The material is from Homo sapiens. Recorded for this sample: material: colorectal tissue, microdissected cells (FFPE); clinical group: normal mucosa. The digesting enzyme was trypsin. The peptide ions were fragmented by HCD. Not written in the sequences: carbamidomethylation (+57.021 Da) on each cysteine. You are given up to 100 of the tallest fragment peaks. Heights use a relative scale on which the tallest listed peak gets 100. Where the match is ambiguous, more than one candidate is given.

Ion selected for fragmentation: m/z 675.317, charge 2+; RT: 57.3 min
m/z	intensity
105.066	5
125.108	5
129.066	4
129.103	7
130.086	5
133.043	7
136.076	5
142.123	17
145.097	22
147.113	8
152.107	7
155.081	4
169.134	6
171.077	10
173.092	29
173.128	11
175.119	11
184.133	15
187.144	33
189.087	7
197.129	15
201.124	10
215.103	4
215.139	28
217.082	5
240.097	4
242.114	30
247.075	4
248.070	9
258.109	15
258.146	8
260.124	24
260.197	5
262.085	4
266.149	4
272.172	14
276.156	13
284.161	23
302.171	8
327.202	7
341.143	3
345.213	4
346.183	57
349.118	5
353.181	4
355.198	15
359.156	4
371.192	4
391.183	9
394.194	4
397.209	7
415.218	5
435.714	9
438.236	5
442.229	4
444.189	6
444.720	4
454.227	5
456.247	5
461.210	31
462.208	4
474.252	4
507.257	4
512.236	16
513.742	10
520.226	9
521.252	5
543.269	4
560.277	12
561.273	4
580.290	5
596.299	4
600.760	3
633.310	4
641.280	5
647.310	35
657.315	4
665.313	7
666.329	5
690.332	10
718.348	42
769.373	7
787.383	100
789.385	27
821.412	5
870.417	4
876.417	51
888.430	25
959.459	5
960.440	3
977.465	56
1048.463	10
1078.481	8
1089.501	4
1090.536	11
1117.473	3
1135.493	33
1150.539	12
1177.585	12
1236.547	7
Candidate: LTSCTPGLEDEK
Conf.: near certain, 99%
Modifications: only the fixed ones
Molecular formula: C55H92N14O23S
Bond coverage: 11 of 11
Protein: Nesprin-2 (SYNE2, Q8WXH0)
Protein positions: 6347-6358
Fragment ions:
147.113	y1
276.156	y2
391.183	y3
520.226	y4
633.310	y5
690.332	y6
787.383	y7
394.194	y7++
888.430	y8
444.720	y8++
1048.463	y9
1135.493	y10
1236.547	y11
215.139	b2
302.171	b3
959.459	b9
129.103	y1-H2O
130.086	y1-NH3
258.146	y2-H2O
769.373	y7-H2O
870.417	y8-H2O
435.714	y8-H2O++
197.129	b2-H2O
284.161	b3-H2O
444.189	b4-H2O
187.144	a2
349.118	internal-TSC
397.209	internal-PGLE
512.236	internal-PGLED
641.280	internal-PGLEDE
133.043	Imm-C(cam)
Apparently also in the isolation window: TASLTSAASVDGNR (2+, m/z 675.34): b2 173.092, y1 175.119, b3 260.124, y3 346.183, y4 461.210, y5 560.277, y6 647.310, y7 718.348, y8 789.385, y9 876.417, y10 977.465, y12 1177.585